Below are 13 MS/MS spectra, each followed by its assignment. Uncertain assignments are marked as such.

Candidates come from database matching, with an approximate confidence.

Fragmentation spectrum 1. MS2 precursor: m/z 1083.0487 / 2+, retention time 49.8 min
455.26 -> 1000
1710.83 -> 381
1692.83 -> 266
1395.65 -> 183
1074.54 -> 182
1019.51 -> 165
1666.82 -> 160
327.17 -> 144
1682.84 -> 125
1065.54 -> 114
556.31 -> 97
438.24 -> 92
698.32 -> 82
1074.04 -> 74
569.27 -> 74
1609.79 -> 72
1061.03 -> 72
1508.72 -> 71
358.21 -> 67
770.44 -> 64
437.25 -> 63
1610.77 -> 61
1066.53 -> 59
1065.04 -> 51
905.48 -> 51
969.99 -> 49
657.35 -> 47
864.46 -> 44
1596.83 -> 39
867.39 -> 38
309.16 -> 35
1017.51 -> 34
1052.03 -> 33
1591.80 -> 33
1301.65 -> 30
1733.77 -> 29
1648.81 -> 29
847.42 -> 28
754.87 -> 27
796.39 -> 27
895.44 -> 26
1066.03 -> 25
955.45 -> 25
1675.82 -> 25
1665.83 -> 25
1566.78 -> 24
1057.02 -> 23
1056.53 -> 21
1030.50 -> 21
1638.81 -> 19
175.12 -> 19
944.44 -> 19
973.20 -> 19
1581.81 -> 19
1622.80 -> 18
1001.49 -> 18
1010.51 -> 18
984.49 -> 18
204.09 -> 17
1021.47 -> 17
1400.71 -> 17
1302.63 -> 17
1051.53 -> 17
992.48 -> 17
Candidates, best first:
- PEEGRPVVSGTGNDITTPPNK	99%
Monoisotopic mass: 2164.0760 Da; From protein: Microtubule-associated protein 4 (MAP4, P27816); Observed mass: 2164.083 Da; Order not shown by the fragments: P1-E2, G4-R5, P6-V7, S9-T11, G12-D14, P19-K21
Identified fragments: int(PPN) = 309.16; y3 = 358.21; y4-H2O = 437.25; y4-NH3 = 438.24; y4 = 455.26; y5 = 556.31; b5 = 569.27; y6 = 657.35; b14(2+) = 698.32; b15(2+) = 754.87; y7 = 770.44; b16-H2O(2+) = 796.39; b8-NH3 = 847.42; b8 = 864.46; b18-H2O(2+) = 895.44; y18(2+) = 905.48; b19-NH3(2+) = 944.44; y19(2+) = 969.99; b20-NH3(2+) = 1001.49; y10 = 1056.53; parent-H2O(2+) = 1074.04; parent-NH3(2+) = 1074.54; y13 = 1301.65; b14 = 1395.65; y14 = 1400.71; b15 = 1508.72; y16 = 1596.83; b16 = 1609.79; a17 = 1682.84; b17-H2O = 1692.83; b17 = 1710.83

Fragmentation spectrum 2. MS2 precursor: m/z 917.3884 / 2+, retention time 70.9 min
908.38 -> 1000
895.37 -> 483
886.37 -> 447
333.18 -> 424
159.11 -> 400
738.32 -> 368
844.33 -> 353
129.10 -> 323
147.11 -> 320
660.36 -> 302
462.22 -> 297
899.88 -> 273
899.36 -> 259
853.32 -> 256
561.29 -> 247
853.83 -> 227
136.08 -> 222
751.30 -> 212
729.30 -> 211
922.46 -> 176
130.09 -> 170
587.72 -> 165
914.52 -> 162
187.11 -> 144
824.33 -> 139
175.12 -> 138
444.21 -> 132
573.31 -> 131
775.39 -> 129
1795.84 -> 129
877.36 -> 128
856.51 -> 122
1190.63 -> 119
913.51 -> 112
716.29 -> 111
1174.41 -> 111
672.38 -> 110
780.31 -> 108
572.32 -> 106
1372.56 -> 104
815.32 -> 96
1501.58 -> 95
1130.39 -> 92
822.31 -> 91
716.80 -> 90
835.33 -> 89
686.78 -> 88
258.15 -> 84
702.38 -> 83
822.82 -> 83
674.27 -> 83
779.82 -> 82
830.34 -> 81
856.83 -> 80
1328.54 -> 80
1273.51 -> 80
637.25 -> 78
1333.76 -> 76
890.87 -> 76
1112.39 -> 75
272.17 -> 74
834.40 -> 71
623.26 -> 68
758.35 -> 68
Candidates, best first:
- SVGDGETVEFDVVEGEK plus a calcium ion in place of two protons (+37.947 Da), site not determined	90%
Observed mass: 1832.762 Da
Identified fragments: y1-H2O = 129.10; y1-NH3 = 130.09; y1 = 147.11; a2 = 159.11; b2 = 187.11; y2-H2O = 258.15; y3 = 333.18; y4-H2O = 444.21; y4 = 462.22; y5 = 561.29; y6 = 660.36; y7-NH3 = 758.35; y7 = 775.39; y15(2+) = 824.33; parent-H2O(2+) = 908.38; y8 = 922.46; b11 = 1174.41; b12 = 1273.51; b13 = 1372.56

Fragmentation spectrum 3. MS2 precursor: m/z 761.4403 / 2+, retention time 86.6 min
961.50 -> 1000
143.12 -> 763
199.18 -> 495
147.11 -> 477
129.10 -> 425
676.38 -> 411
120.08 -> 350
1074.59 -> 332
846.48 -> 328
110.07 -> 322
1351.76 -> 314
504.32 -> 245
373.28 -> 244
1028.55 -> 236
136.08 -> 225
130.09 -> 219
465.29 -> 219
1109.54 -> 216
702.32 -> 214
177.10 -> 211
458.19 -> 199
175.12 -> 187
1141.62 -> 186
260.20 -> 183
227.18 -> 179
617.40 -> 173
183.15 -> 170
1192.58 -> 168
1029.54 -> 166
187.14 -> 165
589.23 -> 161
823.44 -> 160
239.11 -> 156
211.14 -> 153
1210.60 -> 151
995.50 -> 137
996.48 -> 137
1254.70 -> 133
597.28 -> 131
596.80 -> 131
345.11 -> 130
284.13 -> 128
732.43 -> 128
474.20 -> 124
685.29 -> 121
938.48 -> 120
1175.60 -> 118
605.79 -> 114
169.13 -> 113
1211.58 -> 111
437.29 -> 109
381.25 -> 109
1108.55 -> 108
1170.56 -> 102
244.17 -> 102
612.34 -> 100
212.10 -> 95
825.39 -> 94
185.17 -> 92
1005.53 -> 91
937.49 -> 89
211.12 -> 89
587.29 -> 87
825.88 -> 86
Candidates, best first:
- [Carbamidomethyl]-IPLLSDLTHQISK	85%
Monoisotopic mass: 1520.8562 Da; From protein: Peroxiredoxin-4 (PRDX4, Q13162); Observed mass: 1520.866 Da; Order not shown by the fragments: S5-T8, H9-S12
Identified fragments: imm. H = 110.07; y1-H2O = 129.10; y1-NH3 = 130.09; a1 = 143.12; y1 = 147.11; b3 = 381.25; y5 = 612.34; y12(2+) = 676.38; y9 = 1028.55; y10 = 1141.62; y11 = 1254.70; y12 = 1351.76

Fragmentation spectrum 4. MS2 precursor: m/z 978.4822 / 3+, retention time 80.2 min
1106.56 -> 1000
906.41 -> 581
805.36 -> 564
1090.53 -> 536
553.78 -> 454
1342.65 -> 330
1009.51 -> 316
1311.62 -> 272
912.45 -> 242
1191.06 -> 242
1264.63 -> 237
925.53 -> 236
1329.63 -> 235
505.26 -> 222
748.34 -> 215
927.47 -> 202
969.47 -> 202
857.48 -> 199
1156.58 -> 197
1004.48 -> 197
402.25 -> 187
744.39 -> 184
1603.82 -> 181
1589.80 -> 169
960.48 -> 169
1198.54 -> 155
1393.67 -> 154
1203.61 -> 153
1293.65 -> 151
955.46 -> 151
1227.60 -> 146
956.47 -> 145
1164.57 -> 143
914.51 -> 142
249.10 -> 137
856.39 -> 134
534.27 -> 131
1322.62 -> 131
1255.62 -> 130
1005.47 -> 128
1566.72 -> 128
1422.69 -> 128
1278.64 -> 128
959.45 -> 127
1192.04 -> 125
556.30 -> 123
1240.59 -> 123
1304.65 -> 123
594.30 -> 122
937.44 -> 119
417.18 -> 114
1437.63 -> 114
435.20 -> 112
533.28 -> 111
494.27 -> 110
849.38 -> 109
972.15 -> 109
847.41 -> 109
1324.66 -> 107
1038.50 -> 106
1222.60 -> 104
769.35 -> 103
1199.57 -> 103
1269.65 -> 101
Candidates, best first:
- MHAGQLMSVSSSLPIEGTPPPQMPHFR selected as M+1	90%
Monoisotopic mass: 2931.4194 Da; From protein: 3'-5' exoribonuclease 1 (ERI1, Q8IV48); Observed mass: 2932.425 Da (M+1 peak); Order not shown by the fragments: M1-M7, S10-L13, P14-I15, G17-T18, P21-M23, P24-R27
Identified fragments: y8(2+) = 505.26; y9(2+) = 553.78; y4 = 556.30; b7 = 769.35; b8 = 856.39; y7 = 912.45; b9-H2O = 937.44; b9 = 955.46; parent-H2O(3+) = 972.15; y8 = 1009.51; y9 = 1106.56; b12-H2O = 1198.54; y11 = 1264.63; b13-H2O = 1311.62; b13 = 1329.63; y12 = 1393.67; y14 = 1603.82

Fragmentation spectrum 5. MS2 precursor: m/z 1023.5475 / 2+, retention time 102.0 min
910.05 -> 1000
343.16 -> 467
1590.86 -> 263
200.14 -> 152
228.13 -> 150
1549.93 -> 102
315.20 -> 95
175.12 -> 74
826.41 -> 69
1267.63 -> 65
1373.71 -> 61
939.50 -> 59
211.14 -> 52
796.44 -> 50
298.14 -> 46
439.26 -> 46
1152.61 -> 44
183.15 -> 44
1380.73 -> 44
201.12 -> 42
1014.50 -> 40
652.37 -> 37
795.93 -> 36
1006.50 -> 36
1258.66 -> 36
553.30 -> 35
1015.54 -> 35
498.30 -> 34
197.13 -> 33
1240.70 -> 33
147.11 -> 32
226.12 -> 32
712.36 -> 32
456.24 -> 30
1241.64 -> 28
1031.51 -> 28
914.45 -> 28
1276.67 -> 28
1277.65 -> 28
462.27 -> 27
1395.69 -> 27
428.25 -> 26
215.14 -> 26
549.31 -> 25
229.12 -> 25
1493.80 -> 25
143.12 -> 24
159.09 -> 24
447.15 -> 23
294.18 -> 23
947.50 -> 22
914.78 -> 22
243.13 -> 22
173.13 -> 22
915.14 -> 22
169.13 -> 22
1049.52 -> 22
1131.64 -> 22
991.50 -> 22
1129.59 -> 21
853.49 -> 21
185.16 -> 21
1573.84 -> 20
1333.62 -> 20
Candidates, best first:
- [Carbamidomethyl]-GLDIPLLDNVINYSFPAK	75%
Observed mass: 2045.080 Da
Identified fragments: y1 = 147.11; int(IP-CO) = 183.15; a2 = 200.14; y2-NH3 = 201.12; int(IP) = 211.14; b2 = 228.13; int(LD) = 229.12; y3 = 315.20; b3 = 343.16; a4 = 428.25; b4 = 456.24; y4 = 462.27; y5 = 549.31; b5 = 553.30; int(PLLDNV) = 652.37; y14(2+) = 795.93; y7 = 826.41; y8 = 939.50; b9-NH3 = 991.50; y10 = 1152.61; y11 = 1267.63; y12 = 1380.73; y13 = 1493.80; y14-NH3 = 1573.84; y14 = 1590.86

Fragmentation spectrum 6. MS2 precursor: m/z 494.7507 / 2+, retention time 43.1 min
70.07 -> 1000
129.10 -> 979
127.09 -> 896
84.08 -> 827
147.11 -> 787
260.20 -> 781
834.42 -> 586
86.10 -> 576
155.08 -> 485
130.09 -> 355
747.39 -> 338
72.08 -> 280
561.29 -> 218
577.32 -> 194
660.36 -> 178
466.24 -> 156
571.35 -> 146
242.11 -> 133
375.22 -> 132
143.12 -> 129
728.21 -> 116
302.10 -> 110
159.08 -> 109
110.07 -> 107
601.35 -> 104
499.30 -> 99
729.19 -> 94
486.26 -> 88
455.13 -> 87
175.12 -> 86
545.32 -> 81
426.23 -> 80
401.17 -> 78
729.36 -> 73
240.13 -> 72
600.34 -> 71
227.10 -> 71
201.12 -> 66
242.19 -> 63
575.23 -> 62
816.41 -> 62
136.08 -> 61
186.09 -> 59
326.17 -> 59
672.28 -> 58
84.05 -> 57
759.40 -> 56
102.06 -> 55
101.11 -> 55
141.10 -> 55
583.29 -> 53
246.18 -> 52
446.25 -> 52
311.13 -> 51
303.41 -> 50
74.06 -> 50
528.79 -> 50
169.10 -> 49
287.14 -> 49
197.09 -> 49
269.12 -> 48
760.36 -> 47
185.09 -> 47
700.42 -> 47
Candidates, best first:
- GPSSVE[Carbamidomethyl]DIK	75%
Observed mass: 987.487 Da
Identified fragments: imm. P = 70.07; imm. V = 72.08; imm. K-NH3 = 84.08; imm. L/I = 86.10; imm. K = 101.11; a2 = 127.09; y1-H2O = 129.10; y1-NH3 = 130.09; y1 = 147.11; b2 = 155.08; int(PS) = 185.09; b3 = 242.11; y2-H2O = 242.19; y2 = 260.20; int(E[Carbamidomethyl]D) = 302.10; b4-H2O = 311.13; y3 = 375.22; int(VE[Carbamidomethyl]D) = 401.17; y8(2+) = 466.24; y4 = 561.29; y5 = 660.36; int(PSSVE[Carbamidomethyl]D) = 672.28; y6 = 747.39; y7-H2O = 816.41; y7 = 834.42

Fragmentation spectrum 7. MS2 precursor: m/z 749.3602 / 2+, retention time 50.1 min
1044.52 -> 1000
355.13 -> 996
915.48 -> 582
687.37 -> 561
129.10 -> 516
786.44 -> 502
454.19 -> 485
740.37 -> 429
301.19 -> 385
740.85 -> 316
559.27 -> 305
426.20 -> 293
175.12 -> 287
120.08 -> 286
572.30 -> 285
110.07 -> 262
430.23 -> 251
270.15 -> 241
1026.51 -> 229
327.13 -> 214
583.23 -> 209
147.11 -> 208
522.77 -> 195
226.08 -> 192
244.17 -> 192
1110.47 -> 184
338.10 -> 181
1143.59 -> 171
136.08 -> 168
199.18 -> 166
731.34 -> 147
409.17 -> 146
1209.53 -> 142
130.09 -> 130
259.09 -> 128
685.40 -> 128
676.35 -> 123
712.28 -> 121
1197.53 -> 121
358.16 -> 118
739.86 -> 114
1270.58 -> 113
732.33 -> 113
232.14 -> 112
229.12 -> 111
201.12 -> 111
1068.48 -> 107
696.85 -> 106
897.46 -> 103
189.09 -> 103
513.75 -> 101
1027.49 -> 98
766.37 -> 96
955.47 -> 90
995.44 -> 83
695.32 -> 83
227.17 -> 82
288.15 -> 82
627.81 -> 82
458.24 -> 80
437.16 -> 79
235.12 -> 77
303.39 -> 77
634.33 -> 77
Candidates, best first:
- [Glu->pyro-Glu]-ENEVEEVKEEGPK	75%
Observed mass: 1496.706 Da
Identified fragments: y1-H2O = 129.10; y1-NH3 = 130.09; y1 = 147.11; int(EV-CO) = 201.12; b2 = 226.08; int(EV) = 229.12; y2 = 244.17; int(EE) = 259.09; y3 = 301.19; a3 = 327.13; b3-NH3 = 338.10; b3 = 355.13; int(EVE) = 358.16; a4 = 426.20; y4 = 430.23; b4-NH3 = 437.16; b4 = 454.19; y8(2+) = 458.24; y9(2+) = 522.77; y5 = 559.27; y10(2+) = 572.30; b5 = 583.23; y6 = 687.37; b6 = 712.28; parent-NH3(2+) = 740.85; y7 = 786.44; y8 = 915.48; y9-H2O = 1026.51; y9-NH3 = 1027.49; y9 = 1044.52; b9 = 1068.48; y10 = 1143.59; b10 = 1197.53

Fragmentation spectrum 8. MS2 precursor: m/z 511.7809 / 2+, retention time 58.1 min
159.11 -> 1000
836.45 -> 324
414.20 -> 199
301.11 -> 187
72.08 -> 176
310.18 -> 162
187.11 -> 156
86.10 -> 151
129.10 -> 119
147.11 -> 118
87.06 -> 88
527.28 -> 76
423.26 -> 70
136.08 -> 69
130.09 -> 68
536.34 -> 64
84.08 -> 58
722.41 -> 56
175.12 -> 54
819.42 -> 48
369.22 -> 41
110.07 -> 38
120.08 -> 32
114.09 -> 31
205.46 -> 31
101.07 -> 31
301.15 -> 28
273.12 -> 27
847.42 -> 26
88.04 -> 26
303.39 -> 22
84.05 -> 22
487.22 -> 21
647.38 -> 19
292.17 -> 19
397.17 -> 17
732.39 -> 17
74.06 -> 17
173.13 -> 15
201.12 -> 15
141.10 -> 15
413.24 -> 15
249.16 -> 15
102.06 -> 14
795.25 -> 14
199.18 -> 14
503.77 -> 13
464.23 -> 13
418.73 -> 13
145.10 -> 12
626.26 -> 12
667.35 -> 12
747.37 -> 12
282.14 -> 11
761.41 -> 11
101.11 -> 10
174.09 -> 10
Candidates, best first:
- SVNE[Carbamidomethyl]LIYK	90%
Monoisotopic mass: 1021.5444 Da; From protein: Large ribosomal subunit protein uL30 (RPL7, P18124); Observed mass: 1021.547 Da; Order not shown by the fragments: S1-V2
Identified fragments: imm. V = 72.08; imm. K-NH3 = 84.08; imm. L/I = 86.10; imm. N = 87.06; imm. K = 101.11; y1-H2O = 129.10; y1-NH3 = 130.09; imm. Y = 136.08; y1 = 147.11; a2 = 159.11; b2 = 187.11; int(NE[Carbamidomethyl]-CO) = 273.12; y2-H2O = 292.17; int(NE[Carbamidomethyl]) = 301.11; b3 = 301.15; y2 = 310.18; int(E[Carbamidomethyl]LI) = 413.24; int(NE[Carbamidomethyl]L) = 414.20; y6(2+) = 418.73; y3 = 423.26; b4 = 487.22; int(NE[Carbamidomethyl]LI) = 527.28; y4 = 536.34; y5 = 722.41; y6-NH3 = 819.42; y6 = 836.45

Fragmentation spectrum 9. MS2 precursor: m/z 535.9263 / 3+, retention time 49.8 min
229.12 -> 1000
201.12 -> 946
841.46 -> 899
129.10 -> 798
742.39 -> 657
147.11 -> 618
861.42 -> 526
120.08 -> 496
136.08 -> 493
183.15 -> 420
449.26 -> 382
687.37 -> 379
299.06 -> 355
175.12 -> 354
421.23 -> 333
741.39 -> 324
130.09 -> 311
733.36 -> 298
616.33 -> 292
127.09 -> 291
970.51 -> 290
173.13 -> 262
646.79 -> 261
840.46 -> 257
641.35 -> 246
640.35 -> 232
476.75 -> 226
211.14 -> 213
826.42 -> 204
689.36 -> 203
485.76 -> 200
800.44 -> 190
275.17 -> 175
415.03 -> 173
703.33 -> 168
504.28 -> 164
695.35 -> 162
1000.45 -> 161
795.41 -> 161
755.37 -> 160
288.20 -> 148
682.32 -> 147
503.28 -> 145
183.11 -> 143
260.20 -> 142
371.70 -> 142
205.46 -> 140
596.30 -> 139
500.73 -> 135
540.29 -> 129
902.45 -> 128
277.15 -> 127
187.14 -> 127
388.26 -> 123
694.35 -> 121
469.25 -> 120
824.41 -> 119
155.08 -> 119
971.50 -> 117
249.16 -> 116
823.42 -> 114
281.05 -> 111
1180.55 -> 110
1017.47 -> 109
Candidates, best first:
- VTLYEC[Propionamide]HSQGEIR	90%
Monoisotopic mass: 1604.7617 Da; From protein: Polycomb protein EED (EED, O75530); Observed mass: 1604.757 Da; Order not shown by the fragments: V1-T2, Y4-E5, S8-E11
Identified fragments: imm. Y = 136.08; a2 = 173.13; y1 = 175.12; b2-H2O = 183.11; b2 = 201.12; y2 = 288.20; y8(2+) = 500.73; y10(2+) = 646.79; y6 = 689.36; y11(2+) = 703.33; y7 = 826.42; y8 = 1000.45

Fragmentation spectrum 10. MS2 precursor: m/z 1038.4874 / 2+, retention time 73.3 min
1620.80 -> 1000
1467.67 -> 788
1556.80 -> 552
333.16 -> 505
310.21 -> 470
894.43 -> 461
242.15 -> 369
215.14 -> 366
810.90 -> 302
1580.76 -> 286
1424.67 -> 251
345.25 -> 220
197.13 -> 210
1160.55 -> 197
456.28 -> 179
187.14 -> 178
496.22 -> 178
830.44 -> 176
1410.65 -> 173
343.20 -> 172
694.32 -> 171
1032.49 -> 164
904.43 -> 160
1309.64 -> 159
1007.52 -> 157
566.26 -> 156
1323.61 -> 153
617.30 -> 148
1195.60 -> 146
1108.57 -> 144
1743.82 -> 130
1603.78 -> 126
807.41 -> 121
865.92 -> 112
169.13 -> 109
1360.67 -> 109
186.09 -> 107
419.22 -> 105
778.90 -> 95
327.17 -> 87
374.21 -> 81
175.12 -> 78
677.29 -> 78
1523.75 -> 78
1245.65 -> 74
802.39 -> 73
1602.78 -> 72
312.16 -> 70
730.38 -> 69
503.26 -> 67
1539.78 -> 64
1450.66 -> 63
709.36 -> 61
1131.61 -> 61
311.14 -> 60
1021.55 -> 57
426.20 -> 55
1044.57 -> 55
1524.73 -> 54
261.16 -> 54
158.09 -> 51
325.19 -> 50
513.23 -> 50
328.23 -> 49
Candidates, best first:
- NAFYIGSYQQC[Propionamide]INEAQR	90%
Monoisotopic mass: 2074.9531 Da; From protein: Coatomer subunit epsilon (COPE, O14579); Observed mass: 2074.960 Da; Order not shown by the fragments: N1-A2, A15-Q16
Identified fragments: a2 = 158.09; y1 = 175.12; b2 = 186.09; b3 = 333.16; y3 = 374.21; b4 = 496.22; y4 = 503.26; y5 = 617.30; y6 = 730.38; y7 = 904.43; y8 = 1032.49; y9 = 1160.55; y10 = 1323.61; y11 = 1410.65; y12 = 1467.67; y13 = 1580.76; y14 = 1743.82

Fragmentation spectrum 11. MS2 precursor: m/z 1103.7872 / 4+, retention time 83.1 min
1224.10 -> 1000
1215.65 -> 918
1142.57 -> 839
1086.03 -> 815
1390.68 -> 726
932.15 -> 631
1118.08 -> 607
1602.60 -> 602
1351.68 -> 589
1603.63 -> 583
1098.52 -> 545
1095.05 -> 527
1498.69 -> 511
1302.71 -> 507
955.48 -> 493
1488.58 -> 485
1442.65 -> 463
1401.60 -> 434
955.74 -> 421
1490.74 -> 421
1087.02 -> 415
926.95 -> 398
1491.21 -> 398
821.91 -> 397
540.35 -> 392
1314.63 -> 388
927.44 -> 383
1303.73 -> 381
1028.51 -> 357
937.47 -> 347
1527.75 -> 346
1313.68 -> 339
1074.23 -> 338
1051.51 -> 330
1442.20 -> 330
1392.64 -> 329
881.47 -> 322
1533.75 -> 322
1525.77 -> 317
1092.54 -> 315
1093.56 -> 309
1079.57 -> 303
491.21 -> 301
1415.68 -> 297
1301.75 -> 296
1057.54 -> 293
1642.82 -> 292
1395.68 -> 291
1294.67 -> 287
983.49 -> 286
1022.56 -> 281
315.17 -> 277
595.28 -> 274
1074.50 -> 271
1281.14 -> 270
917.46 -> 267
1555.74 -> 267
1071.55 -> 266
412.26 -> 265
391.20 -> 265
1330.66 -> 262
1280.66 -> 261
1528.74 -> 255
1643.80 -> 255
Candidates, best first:
- IPVDASKPNPNDVEFDNLYLDMNGIIHPC[Propionamide]THPEDKPAPK	35%
Observed mass: 4411.120 Da
Identified fragments: y4 = 412.26; int(DVEF) = 491.21; y5 = 540.35; y8 = 881.47; b17(2+) = 926.95; b18(2+) = 983.49; y18(2+) = 1028.51; y19(2+) = 1086.03; b29(3+) = 1098.52; y20(2+) = 1142.57; y21(2+) = 1224.10; y22(2+) = 1280.66; b13-NH3 = 1330.66; y12 = 1390.68; y13 = 1527.75

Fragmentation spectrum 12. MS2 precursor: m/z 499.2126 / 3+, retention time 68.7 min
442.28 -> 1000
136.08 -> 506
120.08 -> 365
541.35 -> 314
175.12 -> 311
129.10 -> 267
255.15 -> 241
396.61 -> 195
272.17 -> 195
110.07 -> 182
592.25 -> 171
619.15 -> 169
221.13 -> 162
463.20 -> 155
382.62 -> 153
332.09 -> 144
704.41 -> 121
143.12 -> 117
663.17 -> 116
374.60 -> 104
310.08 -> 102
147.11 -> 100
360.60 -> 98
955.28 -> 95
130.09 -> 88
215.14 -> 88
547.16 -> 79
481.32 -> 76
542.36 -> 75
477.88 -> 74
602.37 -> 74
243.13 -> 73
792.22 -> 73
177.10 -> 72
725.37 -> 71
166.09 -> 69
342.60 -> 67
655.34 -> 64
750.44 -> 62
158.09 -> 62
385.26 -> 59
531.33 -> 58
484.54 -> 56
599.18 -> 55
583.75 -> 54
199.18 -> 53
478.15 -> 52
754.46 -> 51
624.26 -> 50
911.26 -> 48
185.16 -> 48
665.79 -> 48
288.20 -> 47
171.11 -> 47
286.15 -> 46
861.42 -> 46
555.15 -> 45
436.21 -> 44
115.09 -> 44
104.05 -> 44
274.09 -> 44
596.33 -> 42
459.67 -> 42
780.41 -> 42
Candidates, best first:
- TFNM[Oxidation]DEYVGLPR, carrying a calcium ion in place of two protons (+37.947 Da) at an undetermined site	90%
Observed mass: 1494.616 Da
Identified fragments: imm. M = 104.05; imm. F = 120.08; imm. Y = 136.08; int(GL-CO) = 143.12; y1-NH3 = 158.09; int(GL) = 171.11; y1 = 175.12; a2 = 221.13; y2-NH3 = 255.15; y2 = 272.17; y3 = 385.26; y4 = 442.28; parent-CH4SO(3+) = 477.88; y5 = 541.35; y10-CH4SO(2+) = 592.25; b5-CH4SO = 599.18; y10(2+) = 624.26; b5 = 663.17; y6 = 704.41; b6 = 792.22; b7 = 955.28

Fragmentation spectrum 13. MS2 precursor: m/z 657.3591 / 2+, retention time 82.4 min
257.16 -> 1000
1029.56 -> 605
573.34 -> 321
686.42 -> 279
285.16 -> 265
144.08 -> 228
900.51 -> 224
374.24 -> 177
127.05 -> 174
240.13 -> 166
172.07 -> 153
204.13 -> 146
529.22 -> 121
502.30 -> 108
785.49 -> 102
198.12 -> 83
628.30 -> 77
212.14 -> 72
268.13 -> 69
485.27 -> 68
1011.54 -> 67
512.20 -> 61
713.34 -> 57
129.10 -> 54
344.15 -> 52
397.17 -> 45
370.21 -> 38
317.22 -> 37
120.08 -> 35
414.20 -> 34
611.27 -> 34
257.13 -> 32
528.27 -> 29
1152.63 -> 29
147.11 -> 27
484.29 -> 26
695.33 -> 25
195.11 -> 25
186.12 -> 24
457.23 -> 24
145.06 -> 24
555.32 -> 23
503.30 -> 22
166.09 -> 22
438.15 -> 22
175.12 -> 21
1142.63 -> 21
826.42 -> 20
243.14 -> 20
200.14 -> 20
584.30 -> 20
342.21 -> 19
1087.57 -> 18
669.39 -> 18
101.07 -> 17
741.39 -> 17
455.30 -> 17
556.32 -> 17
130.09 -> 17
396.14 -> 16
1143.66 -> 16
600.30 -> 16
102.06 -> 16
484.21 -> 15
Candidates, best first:
- [Carbamidomethyl]-NIEDVIAQGIGK	65%
Observed mass: 1312.704 Da
Identified fragments: imm. Q = 101.07; imm. E = 102.06; y1-H2O = 129.10; y1-NH3 = 130.09; a1 = 144.08; y1 = 147.11; b1 = 172.07; y2-H2O = 186.12; y2 = 204.13; int(IE) = 243.14; a2 = 257.16; b2-NH3 = 268.13; b2 = 285.16; y3 = 317.22; int(EDV) = 344.15; int(IAQG) = 370.21; y4 = 374.24; b3-NH3 = 397.17; b3 = 414.20; int(IEDV) = 457.23; y5-NH3 = 485.27; y5 = 502.30; b4-NH3 = 512.20; b4 = 529.22; y6-NH3 = 556.32; y6 = 573.34; a5 = 600.30; b5-NH3 = 611.27; b5 = 628.30; y7-NH3 = 669.39; y7 = 686.42; b6 = 741.39; y8 = 785.49; y9 = 900.51; y10-H2O = 1011.54; y10 = 1029.56; y11 = 1142.63

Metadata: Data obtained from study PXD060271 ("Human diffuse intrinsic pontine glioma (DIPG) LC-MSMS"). This sample is of Homo sapiens origin. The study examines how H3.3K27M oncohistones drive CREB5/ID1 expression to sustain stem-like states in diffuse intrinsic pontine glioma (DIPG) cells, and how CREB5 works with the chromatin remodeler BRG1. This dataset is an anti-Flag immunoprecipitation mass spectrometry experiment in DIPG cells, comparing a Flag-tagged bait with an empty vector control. Protease used: trypsin. Peptides were fragmented with HCD and the spectra were recorded on Q Exactive HF.